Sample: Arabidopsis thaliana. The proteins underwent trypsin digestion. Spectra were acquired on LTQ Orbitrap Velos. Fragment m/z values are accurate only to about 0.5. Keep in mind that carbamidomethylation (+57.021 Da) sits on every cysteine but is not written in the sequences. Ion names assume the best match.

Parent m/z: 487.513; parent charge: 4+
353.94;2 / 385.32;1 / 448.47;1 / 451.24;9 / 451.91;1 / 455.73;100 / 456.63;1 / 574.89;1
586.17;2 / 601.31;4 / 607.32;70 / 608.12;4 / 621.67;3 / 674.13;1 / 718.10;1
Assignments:
601.31,y5+
621.67,y12++
607.32,y17+++
Peptide matches:
1. GAPEHLTAASKPSVSEPLR, 90%
Modifications: none | Elemental formula: C84H139N25O28 | Share of listed intensity explained: 38% | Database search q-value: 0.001 | Order not fixed by the main ion series: G1-A2, P3-T7, A8-V14, S15-R19